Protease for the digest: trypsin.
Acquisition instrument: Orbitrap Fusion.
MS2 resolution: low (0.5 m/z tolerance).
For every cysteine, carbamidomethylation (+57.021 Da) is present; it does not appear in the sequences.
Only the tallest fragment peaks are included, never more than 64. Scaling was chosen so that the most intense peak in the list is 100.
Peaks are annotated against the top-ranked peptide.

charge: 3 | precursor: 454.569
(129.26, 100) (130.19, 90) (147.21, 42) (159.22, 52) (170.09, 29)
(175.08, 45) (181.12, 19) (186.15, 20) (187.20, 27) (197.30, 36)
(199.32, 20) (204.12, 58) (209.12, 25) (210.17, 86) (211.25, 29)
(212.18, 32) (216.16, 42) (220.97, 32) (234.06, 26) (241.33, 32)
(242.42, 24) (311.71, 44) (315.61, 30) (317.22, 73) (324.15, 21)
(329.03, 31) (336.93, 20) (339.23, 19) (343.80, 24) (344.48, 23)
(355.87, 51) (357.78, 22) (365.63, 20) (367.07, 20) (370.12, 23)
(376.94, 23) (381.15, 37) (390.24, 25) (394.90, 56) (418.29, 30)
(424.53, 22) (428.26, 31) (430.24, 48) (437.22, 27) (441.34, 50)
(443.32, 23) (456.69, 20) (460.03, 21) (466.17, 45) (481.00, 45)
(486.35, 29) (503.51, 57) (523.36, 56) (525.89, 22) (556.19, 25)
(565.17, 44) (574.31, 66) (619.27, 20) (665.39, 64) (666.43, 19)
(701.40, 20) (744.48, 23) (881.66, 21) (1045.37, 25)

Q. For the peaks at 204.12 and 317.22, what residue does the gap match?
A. Gap 113.10: leucine or isoleucine (L/I), residue mass 113.08.

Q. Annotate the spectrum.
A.
  317.22 y3
  574.31 y6
  204.12 y2
  503.51 y5
  523.36 b10++
  394.90 b7++
  159.22 y3++
  441.34 y9++
  430.24 b8++
  466.17 b9++
  216.16 b2
  147.21 y1
  241.33 b4++
  486.35 y5-NH3
  187.20 y2-NH3
  1045.37 b10
  744.48 y8
  344.48 y7++
  881.66 y9
  186.15 y2-H2O
  456.69 b9-H2O++

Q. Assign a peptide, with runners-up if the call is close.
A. SQQHHGLAADLGK
Probability correct: 0.99
Lower-ranked matches: -

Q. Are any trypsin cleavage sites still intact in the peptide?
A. None.

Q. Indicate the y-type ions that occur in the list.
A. y1, y2, y3, y5, y6, y7, y8 and y9.

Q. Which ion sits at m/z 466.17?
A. Peak m/z 466.17 -> b9++: the first 9 residues (SQQHHGLAA), charge 2+.

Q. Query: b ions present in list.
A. b2, b4, b7, b8, b9 and b10.